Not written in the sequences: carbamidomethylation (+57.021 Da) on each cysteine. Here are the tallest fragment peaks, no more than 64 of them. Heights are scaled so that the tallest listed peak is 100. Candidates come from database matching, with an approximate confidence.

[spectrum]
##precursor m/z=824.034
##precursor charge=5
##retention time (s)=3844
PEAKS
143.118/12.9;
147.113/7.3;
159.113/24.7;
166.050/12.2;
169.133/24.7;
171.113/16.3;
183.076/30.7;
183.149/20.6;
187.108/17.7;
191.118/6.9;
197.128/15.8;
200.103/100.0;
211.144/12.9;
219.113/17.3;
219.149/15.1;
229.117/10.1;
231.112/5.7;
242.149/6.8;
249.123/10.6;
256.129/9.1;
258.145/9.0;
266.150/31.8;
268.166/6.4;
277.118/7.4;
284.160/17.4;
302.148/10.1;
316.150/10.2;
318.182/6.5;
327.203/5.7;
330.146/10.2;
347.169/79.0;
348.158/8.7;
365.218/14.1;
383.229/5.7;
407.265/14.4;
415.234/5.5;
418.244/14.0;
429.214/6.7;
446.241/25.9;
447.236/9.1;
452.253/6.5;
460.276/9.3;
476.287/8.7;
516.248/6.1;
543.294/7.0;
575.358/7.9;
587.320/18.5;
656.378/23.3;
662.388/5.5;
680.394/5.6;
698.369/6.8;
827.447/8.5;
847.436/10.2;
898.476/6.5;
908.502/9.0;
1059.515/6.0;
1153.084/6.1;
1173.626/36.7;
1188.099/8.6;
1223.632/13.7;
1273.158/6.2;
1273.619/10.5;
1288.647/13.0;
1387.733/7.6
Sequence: AQFVPLPVSVSVEFAVAATDCIAKEVVDPTKCNLLAEK
Confidence in the match: 0.90
Modifications: only the fixed ones
Formula: C184H299N45O57S2
Bonds covered: 14 of 37
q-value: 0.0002
Protein match: Alpha-2-HS-glycoprotein (AHSG, P12763)
Protein positions: 188-225
Measured neutral mass: 4115.134 Da
Order taken from the database: A1-Q2, P7-A15, A18-V26, P29-K31, C32-L34, L35-E37
Peak assignments:
  200.103 b2
  347.169 b3
  1173.626 y10
  266.150 int PVS-H2O
  183.076 b2-NH3
  446.241 b4
  169.133 int VP-CO
  159.113 int VS-CO
  656.378 b6
  183.149 int PL-CO
  587.320 y10²⁺
  187.108 int VS
  284.160 int PVS
  219.113 int FA
  171.113 int AV
  197.128 int VP
  407.265 int VPLP
  418.244 a4
  1223.632 y22²⁺
  1288.647 y11
  211.144 int PL
  143.118 int AV-CO
  249.123 int EF-CO
  847.436 y7
  316.150 int SVE
  330.146 b3-NH3
  229.117 int VE
  460.276 y4
  258.145 y2-H2O
  348.158 int EFA
  1188.099 y21²⁺
  1387.733 y12
  277.118 int EF
  147.113 y1
  543.294 b5
  191.118 int FA-CO
  242.149 int AVA
  429.214 b4-NH3
  318.182 int FAV
  1273.158 y23²⁺
  383.229 int PVSV
  327.203 int PTK

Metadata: Taxonomy: Homo sapiens. The proteins had been digested by trypsin. These are HCD spectra acquired on Q Exactive.